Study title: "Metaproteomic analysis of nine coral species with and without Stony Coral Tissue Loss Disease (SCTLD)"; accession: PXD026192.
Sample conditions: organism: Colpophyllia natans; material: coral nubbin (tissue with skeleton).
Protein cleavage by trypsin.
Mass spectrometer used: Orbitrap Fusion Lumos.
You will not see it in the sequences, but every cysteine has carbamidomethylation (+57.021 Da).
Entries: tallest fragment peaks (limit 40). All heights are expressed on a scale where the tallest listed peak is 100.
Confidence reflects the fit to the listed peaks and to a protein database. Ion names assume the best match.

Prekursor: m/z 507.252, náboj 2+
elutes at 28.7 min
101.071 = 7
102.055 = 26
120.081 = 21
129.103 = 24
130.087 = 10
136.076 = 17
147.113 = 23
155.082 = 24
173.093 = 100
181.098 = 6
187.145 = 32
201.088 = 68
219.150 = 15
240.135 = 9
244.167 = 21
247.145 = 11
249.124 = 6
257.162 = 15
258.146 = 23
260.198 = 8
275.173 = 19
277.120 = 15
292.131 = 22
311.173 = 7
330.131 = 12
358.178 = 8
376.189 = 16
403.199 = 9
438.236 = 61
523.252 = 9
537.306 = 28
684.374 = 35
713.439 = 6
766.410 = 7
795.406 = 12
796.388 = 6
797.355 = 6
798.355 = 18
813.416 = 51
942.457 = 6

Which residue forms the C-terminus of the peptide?
Lysine (K).

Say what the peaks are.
{"147.113": "y1+ +K", "275.173": "y2+ +Q", "438.236": "y3+ +Y", "537.306": "y4+ +V", "684.374": "y5+ +F", "813.416": "y6+ +E", "942.457": "y7+ +E", "201.088": "b2+ +AE", "330.131": "b3+ +E", "129.103": "y1-H2O+", "130.087": "y1-NH3+", "257.162": "y2-H2O+", "258.146": "y2-NH3+", "795.406": "y6-H2O+", "796.388": "y6-NH3+", "173.093": "a2+", "219.150": "internal FV-CO", "247.145": "internal FV", "249.124": "internal EF-CO", "277.120": "internal EF", "292.131": "internal YQ", "358.178": "internal EFV-H2O", "376.189": "internal EFV", "101.071": "imm Q", "102.055": "imm E", "120.081": "imm F", "136.076": "imm Y"}

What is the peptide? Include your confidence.
1. AEEFVYQK (confident, 99%)

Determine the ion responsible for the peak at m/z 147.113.
It is y1+ at m/z 147.113: the last residue (K), charge 1+.

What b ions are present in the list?
b2 and b3.

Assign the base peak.
What appears at m/z 173.093 is a2+, namely the first 2 residues (AE), charge 1+, minus CO.